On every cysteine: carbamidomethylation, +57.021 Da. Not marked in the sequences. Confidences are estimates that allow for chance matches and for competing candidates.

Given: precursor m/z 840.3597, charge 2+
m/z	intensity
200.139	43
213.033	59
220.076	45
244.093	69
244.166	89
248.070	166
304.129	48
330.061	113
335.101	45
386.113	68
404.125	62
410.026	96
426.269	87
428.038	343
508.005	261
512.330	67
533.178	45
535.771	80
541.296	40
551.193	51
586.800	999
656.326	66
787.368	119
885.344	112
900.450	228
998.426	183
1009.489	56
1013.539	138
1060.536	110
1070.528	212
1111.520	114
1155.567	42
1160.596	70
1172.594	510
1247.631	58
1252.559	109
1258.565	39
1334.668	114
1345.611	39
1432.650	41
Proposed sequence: SCSSFILMDDLS[Phospho]PK
Estimated probability: 0.99
Modified residues: phosphorylation on S12 | Elemental formula: C68H111N16O27PS2 | Matched intensity: 36% | Bond coverage: 7 of 13 | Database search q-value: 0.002 | Protein match: PABIR family member 2 (PABIR2, Q7Z309) | Organism: Homo sapiens | Precursor neutral mass: 1678.705 Da | Peptide ends: one end was not made by the enzyme | Residues the ladder does not order: S1-C2, M8-S12, P13-K14
What each peak is: 900.45 is y8-H3PO4, 998.43 is y8, 248.07 is b2, 1013.54 is y9-H3PO4, 787.37 is y7-H3PO4, 1334.67 is y12-H3PO4, 1111.52 is y9, 885.34 is y7, 244.17 is y2, 426.27 is y4-H3PO4, 1160.60 is y10-H3PO4, 656.33 is y6-H3PO4, 404.13 is b4-H2O, 1247.63 is y11-H3PO4, 551.19 is b5-H2O, 220.08 is a2, 335.10 is b3, 1432.65 is y12, 541.30 is y5-H3PO4, 1345.61 is y11, 1258.57 is y10

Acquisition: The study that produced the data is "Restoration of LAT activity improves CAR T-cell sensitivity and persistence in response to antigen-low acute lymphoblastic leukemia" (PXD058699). The material is from Homo sapiens. Conditions of this sample: strain: Jurkat (CD22BBz CAR clone) co-incubated with NALM6; material: cells; time: 15 min co-incubation; extract: phosphopeptides (TiO2 and Fe-NTA enrichment); fraction: high pH fraction 6. The protease used was trypsin. MS instrument: Q Exactive HF-X | fragmentation: HCD.